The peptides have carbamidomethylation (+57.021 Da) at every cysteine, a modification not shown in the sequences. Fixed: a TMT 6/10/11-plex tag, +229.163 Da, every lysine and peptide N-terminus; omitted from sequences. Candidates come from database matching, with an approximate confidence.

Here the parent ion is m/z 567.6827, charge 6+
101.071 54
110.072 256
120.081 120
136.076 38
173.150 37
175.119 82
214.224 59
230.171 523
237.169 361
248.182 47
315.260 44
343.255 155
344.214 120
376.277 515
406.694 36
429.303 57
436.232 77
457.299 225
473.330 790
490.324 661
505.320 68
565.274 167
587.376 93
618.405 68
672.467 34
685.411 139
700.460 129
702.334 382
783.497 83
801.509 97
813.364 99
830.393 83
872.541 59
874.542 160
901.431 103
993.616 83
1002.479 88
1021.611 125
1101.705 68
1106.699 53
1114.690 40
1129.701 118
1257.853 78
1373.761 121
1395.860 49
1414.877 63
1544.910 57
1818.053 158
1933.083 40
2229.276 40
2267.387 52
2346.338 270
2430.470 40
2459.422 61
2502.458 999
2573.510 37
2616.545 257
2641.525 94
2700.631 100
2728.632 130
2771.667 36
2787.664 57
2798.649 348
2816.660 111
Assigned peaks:
* 376.277 = y1 +K
* 473.330 = y2 +P
* 237.169 = y2^2+
* 344.214 = b1 +N
* 457.299 = b2 +I
* 685.411 = b4 +LD
* 1129.701 = b6 +SK
* 2502.458 = b14
* 2728.632 = b16 +LI
* 993.616 = y11-NH3^2+
* 2798.649 = b17-NH3
* 429.303 = a2
* 1101.705 = a6
* 2700.631 = a16
* 230.171 = tag ion
Suggested sequence: NILDSKPTANKKCDLISIPK 90%
Modifications: only the fixed ones
Molecular formula: C138[13C]20H271N32[15N]5O41S
Calculated mass: 3400.0502 Da
Precursor mass error: +0.7 ppm
Share of listed intensity explained: 47%
Protein's organism: Homo sapiens
Observed mass: 3400.053 Da

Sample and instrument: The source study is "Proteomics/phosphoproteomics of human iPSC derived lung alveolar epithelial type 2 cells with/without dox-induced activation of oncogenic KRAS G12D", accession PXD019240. The sample under study is from Homo sapiens. Sample conditions: strain: iPSC line with NKX2-1 GFP and SFTPC tdTomato reporters; material: iPSC-derived alveolar epithelial type 2 cells; genotype: doxycycline-inducible KRAS G12D in AAVS1; extract: whole proteome; tmt mix: doxycycline vs vehicle. Digestion enzyme: trypsin. Instrument: Q Exactive HF-X. The software merged each recognised isotope cluster into one peak at charge 1.